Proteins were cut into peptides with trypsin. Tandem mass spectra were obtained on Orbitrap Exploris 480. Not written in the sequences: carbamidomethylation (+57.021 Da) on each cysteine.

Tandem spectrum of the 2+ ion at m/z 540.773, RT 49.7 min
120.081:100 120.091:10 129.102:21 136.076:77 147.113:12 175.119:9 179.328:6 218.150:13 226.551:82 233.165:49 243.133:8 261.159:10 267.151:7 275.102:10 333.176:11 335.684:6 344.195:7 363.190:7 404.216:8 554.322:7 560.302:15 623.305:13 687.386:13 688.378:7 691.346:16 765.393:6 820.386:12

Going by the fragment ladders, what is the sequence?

The neutral mass calculated from the precursor m/z 540.773 and charge 2+ is 1079.531 Da.

y series, read from the C-terminus, starting from water plus a proton (19.018):
y1 147.113: +128.095 = K
y2 218.150: +71.037 = A
y3 333.176: +115.026 = D
y4 404.216: +71.040 = A
y? 560.302: +156.086 = a gap that may be R, or G + V (this step gives no order)
y? 691.346: +131.044 = M
y? 820.386: +129.040 = E
What remains between the final y ion and the whole peptide (MH+)? 260.15 = a gap that may be F + L/I (this step gives no order)

These steps get as far as (260.15 Da)EM(156.086 Da)ADAK, leaving the gaps open.

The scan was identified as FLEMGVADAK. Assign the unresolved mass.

260.15 = FL (calculated 260.152)
156.086 = GV (calculated 156.090)
Calculated mass 1079.532 Da; observed 1079.531 Da.

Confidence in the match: 99%
Peak annotations: y1 at 147.113, y2 at 218.150, y3 at 333.176, y4 at 404.216, y6 at 560.302, y7 at 691.346, y8 at 820.386, b2 at 261.159, y1-H2O at 129.102, a2 at 233.165, int(LE) at 243.133, F immonium at 120.081